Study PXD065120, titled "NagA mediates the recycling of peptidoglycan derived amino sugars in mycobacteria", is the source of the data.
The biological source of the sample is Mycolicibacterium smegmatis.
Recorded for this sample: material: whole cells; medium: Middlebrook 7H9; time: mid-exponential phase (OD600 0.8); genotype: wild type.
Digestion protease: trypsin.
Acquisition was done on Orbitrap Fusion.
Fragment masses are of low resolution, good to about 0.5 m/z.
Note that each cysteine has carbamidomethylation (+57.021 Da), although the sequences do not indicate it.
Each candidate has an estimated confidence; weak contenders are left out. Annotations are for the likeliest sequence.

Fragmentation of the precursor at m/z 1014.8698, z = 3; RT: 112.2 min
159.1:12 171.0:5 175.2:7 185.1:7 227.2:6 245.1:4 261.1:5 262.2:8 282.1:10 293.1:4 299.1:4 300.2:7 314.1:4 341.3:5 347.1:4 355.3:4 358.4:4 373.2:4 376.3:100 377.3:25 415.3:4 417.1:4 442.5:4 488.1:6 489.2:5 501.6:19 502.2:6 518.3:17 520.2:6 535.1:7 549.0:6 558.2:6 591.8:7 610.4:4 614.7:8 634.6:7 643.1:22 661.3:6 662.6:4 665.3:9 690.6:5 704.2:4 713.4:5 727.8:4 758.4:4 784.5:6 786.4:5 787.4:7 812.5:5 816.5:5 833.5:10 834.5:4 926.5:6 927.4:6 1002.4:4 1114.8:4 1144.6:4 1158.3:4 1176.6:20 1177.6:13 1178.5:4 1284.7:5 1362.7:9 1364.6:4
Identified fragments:
175.2  y(1)+ +R
262.2  y(2)+ +S
518.3  y(5)+ +GAQ
665.3  y(6)+ +F
812.5  y(7)+ +F
926.5  y(8)+ +N
1176.6  y(10)+ +YS
1362.7  y(11)+ +W
520.2  b(5)+
833.5  b(8)+ +QNA
501.6  b(10)++ +PA
1114.8  b(11)+ +L
614.7  b(12)++ +L
1284.7  b(13)+ +G
643.1  b(13)++
784.5  b(16)++ +LIG
502.2  b(5)-H2O+
816.5  b(8)-NH3+
159.1  immonium W
834.5  b(8)+ M+1
1177.6  y(10)+ M+1
Proposed peptide: TAPLHQNAPALLGLIGLWYSNFFGAQSR, probability 99%
PTMs: none; Formula: C142H212N38O37; Monoisotopic mass: 3041.5876 Da; Mass error: +0.0 ppm; Share of listed intensity explained: 37%; Bonds covered: 15 of 27; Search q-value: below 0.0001; Protein: Glucose-6-phosphate isomerase (pgi, A0R3N9); Organism: Mycolicibacterium smegmatis; Residues whose order the peaks leave open: T1-H5, Q6-A8, P9-A10, L14-G16, Y19-S20, G24-Q26